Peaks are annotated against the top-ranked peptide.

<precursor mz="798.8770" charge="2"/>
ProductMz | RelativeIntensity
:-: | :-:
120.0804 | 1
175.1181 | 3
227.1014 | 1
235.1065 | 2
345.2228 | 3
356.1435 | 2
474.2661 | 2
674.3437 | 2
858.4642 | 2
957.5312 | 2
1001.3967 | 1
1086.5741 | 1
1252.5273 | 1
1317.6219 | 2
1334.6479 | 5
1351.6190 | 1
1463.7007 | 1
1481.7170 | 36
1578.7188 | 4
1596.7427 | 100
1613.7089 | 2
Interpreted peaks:
175.1181 → y1 +R
345.2228 → y3 +LG
474.2661 → y4 +E
674.3437 → y6 +AE
858.4642 → y8 +AI
957.5312 → y9 +V
1086.5741 → y10 +E
1334.6479 → y12 +PE(na)
1481.7170 → y13 +F
1252.5273 → b11
1317.6219 → y12-17
1463.7007 → y13-18
235.1065 → a2
1596.7427 → parent
120.0804 → imm. F
Likeliest peptide: DFPEEVAIAEELGR with a sodium ion in place of a proton (+21.982 Da) (unlocalised) (very likely, 90%)
Protein's organism: Mus musculus
Precursor neutral mass: 1595.739 Da

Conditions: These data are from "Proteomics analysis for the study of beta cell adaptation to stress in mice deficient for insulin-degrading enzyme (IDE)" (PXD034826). Sample organism: Mus musculus. Sample conditions: strain: NOD; material: pancreatic islets. Proteins were digested with trypsin. The measurements were made on timsTOF. Fragment peaks have been charge-reduced to 1+ wherever their charge could be determined.